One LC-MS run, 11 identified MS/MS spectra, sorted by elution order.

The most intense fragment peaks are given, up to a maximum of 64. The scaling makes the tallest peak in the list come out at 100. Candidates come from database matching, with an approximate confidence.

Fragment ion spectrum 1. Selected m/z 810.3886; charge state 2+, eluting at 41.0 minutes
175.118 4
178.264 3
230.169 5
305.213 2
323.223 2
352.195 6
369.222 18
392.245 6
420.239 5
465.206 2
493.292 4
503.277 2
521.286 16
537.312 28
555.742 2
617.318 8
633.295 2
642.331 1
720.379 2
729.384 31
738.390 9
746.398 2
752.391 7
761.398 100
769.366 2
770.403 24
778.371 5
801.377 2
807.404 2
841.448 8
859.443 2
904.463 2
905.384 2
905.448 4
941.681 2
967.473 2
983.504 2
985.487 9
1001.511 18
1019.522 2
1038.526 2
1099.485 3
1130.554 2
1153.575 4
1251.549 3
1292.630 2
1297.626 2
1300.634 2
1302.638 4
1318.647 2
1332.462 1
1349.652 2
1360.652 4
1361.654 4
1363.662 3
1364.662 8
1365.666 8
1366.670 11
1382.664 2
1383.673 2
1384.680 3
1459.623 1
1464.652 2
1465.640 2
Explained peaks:
175.118  y1
369.222  y3
537.312  y5
905.384  y9
1099.485  y11
392.245  b1
521.286  b2
859.443  b6
1251.549  b10
352.195  y3-NH3
807.404  y9-H3PO4
904.463  y10-H3PO4
1001.511  y11-H3PO4
1130.554  y12-H3PO4
503.277  b2-H2O
985.487  b8-H3PO4
1153.575  b10-H3PO4
493.292  a2
761.398  precursor-H3PO4^2
801.377  precursor-H2O^2
305.213  whole tag
Proposed peptide: (+304.21)-SEPPGSGS(+79.97)PAPPR, confident

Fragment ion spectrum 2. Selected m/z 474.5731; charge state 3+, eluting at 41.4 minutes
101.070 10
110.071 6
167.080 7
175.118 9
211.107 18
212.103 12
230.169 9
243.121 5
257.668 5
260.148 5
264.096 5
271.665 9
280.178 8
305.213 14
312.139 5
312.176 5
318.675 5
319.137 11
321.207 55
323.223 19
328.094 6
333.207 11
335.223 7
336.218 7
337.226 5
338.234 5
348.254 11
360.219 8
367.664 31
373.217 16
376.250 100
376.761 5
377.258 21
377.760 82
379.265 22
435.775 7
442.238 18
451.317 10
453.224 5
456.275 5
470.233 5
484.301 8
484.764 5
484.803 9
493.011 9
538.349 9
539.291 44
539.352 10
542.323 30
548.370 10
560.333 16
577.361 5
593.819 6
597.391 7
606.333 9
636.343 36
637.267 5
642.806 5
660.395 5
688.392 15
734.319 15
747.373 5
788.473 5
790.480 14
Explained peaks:
175.118  y1
373.217  y3
637.267  y5
319.137  y5^2
734.319  y6
367.664  y6^2
376.250  b1
560.333  b3
688.392  b4
442.238  y4-H3PO4
539.291  y5-H3PO4
636.343  y6-H3PO4
318.675  y6-H3PO4^2
542.323  b3-H2O
348.254  a1
660.395  a4
101.070  imm. Q
305.213  whole tag
Proposed peptide: (+304.21)-APSQPPS(+79.97)PTR, confident

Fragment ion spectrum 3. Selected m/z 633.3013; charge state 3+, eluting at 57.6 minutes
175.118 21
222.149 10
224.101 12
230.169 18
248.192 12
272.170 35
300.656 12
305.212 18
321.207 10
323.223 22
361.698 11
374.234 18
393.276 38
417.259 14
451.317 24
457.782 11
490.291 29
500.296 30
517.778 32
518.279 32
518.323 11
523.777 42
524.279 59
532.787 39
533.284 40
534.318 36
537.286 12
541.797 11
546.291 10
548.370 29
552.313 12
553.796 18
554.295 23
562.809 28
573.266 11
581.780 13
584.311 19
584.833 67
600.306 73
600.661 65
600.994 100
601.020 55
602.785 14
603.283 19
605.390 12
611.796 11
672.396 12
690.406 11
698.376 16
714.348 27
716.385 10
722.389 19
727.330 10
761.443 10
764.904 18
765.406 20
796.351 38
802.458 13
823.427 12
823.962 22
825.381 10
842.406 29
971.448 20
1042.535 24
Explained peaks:
175.118  y1
600.306  y5
300.656  y5^2
714.348  y6
842.406  y7
971.448  y8
727.330  b4
825.381  y7-NH3
716.385  b5-H3PO4
796.351  b5-H2O
305.212  whole tag
Proposed peptide: (+304.21)-S(+79.97)PTGSLEQNPEQAR, fairly confident; alternatively (+304.21)-SPT(+79.97)GSLEQNPEQAR, doubtful

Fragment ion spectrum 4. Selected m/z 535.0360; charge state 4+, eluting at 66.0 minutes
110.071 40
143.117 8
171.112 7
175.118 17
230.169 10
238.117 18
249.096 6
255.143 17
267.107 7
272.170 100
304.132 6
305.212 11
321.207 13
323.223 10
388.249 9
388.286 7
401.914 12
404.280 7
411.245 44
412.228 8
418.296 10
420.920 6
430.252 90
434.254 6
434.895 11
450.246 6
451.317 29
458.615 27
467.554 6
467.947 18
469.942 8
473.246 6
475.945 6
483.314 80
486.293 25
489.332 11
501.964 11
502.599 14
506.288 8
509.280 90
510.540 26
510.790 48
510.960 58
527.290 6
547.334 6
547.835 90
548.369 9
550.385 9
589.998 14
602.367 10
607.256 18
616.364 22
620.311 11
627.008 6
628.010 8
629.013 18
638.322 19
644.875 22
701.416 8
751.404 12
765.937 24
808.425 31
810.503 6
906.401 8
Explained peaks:
175.118  y1
272.170  y2
607.256  y5
304.132  y5^2
906.401  y8
418.296  b1
483.314  b3^2
547.835  b4^2
616.364  b5^2
411.245  b5^3
644.875  b6^2
430.252  b6^3
701.416  b7^2
467.947  b7^3
765.937  b8^2
510.960  b8^3
255.143  y2-NH3
412.228  y4-H3PO4
509.280  y5-H3PO4
638.322  y6-H3PO4
751.404  y7-H3PO4
808.425  y8-H3PO4
473.246  y9-H3PO4^2
510.540  precursor-H3PO4^4
143.117  internal GL-CO
171.112  internal GL
249.096  internal EH-H2O
267.107  internal EH
110.071  imm. H
305.212  whole tag
510.790  precursor-H3PO4^4 iso1
Proposed peptide: (+304.21)-LK(+304.21)DEHGLEPAS(+79.97)PR, confident

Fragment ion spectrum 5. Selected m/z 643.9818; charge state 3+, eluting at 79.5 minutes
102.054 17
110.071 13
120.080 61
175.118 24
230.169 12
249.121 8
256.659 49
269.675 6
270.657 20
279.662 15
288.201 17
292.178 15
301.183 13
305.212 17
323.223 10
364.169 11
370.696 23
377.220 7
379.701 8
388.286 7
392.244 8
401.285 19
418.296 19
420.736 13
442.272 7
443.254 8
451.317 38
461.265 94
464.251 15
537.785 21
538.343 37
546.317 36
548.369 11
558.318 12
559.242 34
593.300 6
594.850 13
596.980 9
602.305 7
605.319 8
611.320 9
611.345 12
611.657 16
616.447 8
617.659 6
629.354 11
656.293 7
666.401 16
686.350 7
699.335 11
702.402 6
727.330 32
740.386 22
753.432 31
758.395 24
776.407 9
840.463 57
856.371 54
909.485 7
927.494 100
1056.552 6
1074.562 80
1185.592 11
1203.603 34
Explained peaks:
175.118  y1
288.201  y2
401.285  y3
538.343  y4
269.675  y4^2
666.401  y5
753.432  y6
377.220  y6^2
840.463  y7
420.736  y7^2
927.494  y8
464.251  y8^2
1074.562  y9
537.785  y9^2
1203.603  y10
602.305  y10^2
686.350  y12^2
392.244  b1
559.242  b2
656.293  b3
727.330  b4
856.371  b5
909.485  y8-H2O
1056.552  y9-H2O
1185.592  y10-H2O
593.300  y10-H2O^2
461.265  b2-H3PO4
558.318  b3-H3PO4
629.354  b4-H3PO4
758.395  b5-H3PO4
699.335  a4
611.320  precursor-H3PO4^3
102.054  imm. E
110.071  imm. H
120.080  imm. F
305.212  whole tag
611.657  precursor-H3PO4^3 iso1
Proposed peptide: (+304.21)-SS(+79.97)PAEFSSSQHLLR, confident

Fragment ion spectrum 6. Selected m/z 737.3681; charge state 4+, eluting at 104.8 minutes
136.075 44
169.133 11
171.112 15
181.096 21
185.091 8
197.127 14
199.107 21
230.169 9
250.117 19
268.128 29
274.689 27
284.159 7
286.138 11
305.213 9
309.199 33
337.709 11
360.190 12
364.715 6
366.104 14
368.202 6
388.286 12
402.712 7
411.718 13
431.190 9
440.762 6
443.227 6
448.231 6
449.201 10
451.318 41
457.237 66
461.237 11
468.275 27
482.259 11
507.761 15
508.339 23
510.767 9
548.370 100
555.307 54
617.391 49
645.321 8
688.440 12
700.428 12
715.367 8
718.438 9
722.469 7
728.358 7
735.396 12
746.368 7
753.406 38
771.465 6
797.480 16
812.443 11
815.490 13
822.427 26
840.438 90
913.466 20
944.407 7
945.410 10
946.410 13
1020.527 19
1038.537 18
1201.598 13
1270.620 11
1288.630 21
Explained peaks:
451.318  y1
548.370  y2
274.689  y2^2
715.367  y3
913.466  y5
457.237  y5^2
507.761  y6^2
468.275  b1
555.307  b2
753.406  b4
840.438  b5
1038.537  b7
1201.598  b8
1288.630  b9
617.391  y3-H3PO4
309.199  y3-H3PO4^2
718.438  y4-H3PO4
815.490  y5-H3PO4
448.231  y5-H2O^2
735.396  b4-H2O
822.427  b5-H2O
1020.527  b7-H2O
1270.620  b9-H2O
812.443  a5
169.133  internal PV-CO
171.112  internal PT-CO
181.096  internal PT-H2O
185.091  internal SP
197.127  internal PV
199.107  internal PT
268.128  internal SPT-H2O
284.159  internal SPV
286.138  internal SPT
360.190  internal PVY
366.104  internal PTS(+79.97)
449.201  internal SPTY
461.237  internal PVYT
482.259  internal PTSPV
645.321  internal PTSPVY
136.075  imm. Y
305.213  whole tag
Proposed peptide: (+304.21)-YSPTSPTYSPTSPVYTPTS(+79.97)PK(+304.21), confident

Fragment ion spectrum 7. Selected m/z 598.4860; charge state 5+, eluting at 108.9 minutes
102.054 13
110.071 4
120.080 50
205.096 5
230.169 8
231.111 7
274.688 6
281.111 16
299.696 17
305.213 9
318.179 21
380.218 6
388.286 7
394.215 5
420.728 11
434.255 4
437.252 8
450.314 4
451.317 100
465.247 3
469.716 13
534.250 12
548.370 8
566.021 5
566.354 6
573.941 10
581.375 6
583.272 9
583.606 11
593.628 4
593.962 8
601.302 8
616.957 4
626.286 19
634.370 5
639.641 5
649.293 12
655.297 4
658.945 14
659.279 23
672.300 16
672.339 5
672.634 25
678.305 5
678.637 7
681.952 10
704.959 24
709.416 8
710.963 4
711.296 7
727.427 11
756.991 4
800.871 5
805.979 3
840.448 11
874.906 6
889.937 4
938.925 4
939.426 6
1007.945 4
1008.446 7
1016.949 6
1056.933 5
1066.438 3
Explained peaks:
451.317  y1
299.696  y2^2
727.427  y3
434.255  b1
634.370  b3
469.716  b5^2
658.945  b13^3
709.416  y3-H2O
840.448  b5-H3PO4
420.728  b5-H3PO4^2
800.871  b11-H3PO4^2
938.925  b13-H3PO4^2
1066.438  b15-NH3^2
102.054  imm. E
110.071  imm. H
120.080  imm. F
305.213  whole tag
659.279  b13^3 iso1
939.426  b13-H3PO4^2 iso1
Proposed peptide: (+304.21)-ELSHS(+79.97)PPRENS(+79.97)FESSLEFK(+304.21), fairly confident

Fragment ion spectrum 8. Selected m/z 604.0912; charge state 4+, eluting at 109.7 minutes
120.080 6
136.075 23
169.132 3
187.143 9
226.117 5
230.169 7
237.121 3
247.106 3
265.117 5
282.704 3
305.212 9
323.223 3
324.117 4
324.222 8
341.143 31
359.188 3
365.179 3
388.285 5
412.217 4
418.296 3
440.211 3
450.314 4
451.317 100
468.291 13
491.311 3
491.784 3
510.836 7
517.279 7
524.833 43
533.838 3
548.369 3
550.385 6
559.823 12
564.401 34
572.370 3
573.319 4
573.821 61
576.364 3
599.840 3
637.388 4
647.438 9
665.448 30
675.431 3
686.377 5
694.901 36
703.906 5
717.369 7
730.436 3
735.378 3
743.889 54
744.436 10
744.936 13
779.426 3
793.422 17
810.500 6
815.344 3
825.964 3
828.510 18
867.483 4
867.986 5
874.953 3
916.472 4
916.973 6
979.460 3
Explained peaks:
451.317  y1
564.401  y2
282.704  y2^2
665.448  y3
828.510  y4
517.279  b3^2
573.821  b4^2
686.377  b6^2
743.889  b7^2
793.422  b8^2
874.953  b9^2
647.438  y3-H2O
324.222  y3-H2O^2
810.500  y4-H2O
468.291  b3-H3PO4^2
524.833  b4-H3PO4^2
637.388  b6-H3PO4^2
694.901  b7-H3PO4^2
735.378  b7-NH3^2
744.436  b8-H3PO4^2
825.964  b9-H3PO4^2
916.472  b10-H2O^2
599.840  precursor-NH3^4
226.117  internal PQ
237.121  internal YT-CO
247.106  internal YT-H2O
265.117  internal YT
341.143  internal PQD
440.211  internal PQDV
136.075  imm. Y
305.212  whole tag
744.936  b8-H3PO4^2 iso1
916.973  b10-H2O^2 iso1
Proposed peptide: (+304.21)-K(+304.21)S(+79.97)ELPQDVYTIK(+304.21), fairly confident

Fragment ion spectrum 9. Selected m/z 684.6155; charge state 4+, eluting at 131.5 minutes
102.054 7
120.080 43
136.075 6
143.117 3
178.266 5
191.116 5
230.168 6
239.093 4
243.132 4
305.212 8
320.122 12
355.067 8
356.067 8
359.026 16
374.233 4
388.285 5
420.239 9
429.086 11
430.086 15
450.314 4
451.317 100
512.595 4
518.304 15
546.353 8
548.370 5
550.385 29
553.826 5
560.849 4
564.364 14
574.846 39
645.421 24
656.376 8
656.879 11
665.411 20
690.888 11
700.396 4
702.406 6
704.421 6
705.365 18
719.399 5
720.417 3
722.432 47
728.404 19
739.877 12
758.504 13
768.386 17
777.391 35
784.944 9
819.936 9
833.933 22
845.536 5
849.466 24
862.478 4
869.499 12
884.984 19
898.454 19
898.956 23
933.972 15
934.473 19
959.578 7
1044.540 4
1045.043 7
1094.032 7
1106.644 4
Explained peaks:
451.317  y1
550.385  y2
665.411  y3
722.432  y4
869.499  y5
420.239  b1
705.365  b6^2
777.391  b8^2
833.933  b9^2
898.454  b10^2
933.972  b11^2
704.421  y4-H2O
518.304  b4-H3PO4^2
574.846  b5-H3PO4^2
656.376  b6-H3PO4^2
739.877  b7-H2O^2
728.404  b8-H3PO4^2
768.386  b8-H2O^2
784.944  b9-H3PO4^2
849.466  b10-H3PO4^2
884.984  b11-H3PO4^2
1044.540  b14-H3PO4^2
243.132  internal LE
320.122  internal FGD
102.054  imm. E
120.080  imm. F
136.075  imm. Y
305.212  whole tag
656.879  b6-H3PO4^2 iso1
898.956  b10^2 iso1
934.473  b11^2 iso1
1045.043  b14-H3PO4^2 iso1
Proposed peptide: (+304.21)-DK(+304.21)NS(+79.97)IYSGLEAFGDVK(+304.21), confident

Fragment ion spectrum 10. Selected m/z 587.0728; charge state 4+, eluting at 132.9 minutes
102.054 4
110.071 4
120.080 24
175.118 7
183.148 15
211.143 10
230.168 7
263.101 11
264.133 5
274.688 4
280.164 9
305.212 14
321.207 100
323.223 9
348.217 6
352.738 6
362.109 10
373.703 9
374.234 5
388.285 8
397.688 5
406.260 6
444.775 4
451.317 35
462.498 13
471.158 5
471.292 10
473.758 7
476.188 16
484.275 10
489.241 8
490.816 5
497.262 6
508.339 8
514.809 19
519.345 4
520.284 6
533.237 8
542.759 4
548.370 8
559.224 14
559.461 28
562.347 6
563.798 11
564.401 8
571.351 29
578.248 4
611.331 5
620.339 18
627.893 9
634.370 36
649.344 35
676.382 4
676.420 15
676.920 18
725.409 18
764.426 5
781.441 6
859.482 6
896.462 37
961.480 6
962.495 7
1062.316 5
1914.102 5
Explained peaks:
175.118  y1
352.738  y3^2
520.284  y6^2
563.798  y7^2
620.339  y8^2
725.409  y10^2
406.260  b1
519.345  b2
634.370  b3
781.441  b4
896.462  b5
471.292  y6-H3PO4^2
514.809  y7-H3PO4^2
571.351  y8-H3PO4^2
611.331  y8-H2O^2
627.893  y9-H3PO4^2
676.420  y10-H3PO4^2
120.080  imm. F
305.212  whole tag
676.920  y10-H3PO4^2 iso1
Proposed peptide: (+304.21)-TLDFDPLLSPAS(+79.97)PK(+304.21)R, fairly confident

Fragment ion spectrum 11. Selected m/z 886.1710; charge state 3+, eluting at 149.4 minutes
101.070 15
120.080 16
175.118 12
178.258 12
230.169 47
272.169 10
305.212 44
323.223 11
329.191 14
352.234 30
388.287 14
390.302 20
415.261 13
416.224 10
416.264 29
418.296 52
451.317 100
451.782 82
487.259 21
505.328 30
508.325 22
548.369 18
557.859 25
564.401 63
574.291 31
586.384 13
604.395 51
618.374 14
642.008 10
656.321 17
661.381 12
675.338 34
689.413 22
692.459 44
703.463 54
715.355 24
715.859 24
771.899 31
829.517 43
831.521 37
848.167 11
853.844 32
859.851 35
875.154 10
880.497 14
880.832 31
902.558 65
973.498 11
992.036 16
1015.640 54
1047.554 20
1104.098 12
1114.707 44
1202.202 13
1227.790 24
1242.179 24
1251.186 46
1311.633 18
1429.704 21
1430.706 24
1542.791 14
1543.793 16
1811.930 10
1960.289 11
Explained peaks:
451.317  y1
564.401  y2
692.459  y3
829.517  y4
415.261  y4^2
1429.704  y8
715.355  y8^2
1542.791  y9
771.899  y9^2
418.296  b1
505.328  b2
604.395  b3
703.463  b4
831.521  b5
902.558  b6
1015.640  b7
1114.707  b8
1227.790  b9
1311.633  y7-NH3
656.321  y7-NH3^2
586.384  b3-H2O
390.302  a1
880.497  precursor-NH3^3
101.070  imm. Q
305.212  whole tag
715.859  y8^2 iso1
880.832  precursor-NH3^3 iso1
1430.706  y8 iso1
1543.793  y9 iso1
Proposed peptide: (+304.21)-ISVVQALVLTQQY(+79.97)HQLK(+304.21), confident

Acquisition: Conditions of this sample: fraction: 5. Proteolytic enzyme: trypsin. For these spectra the fragmentation method was HCD.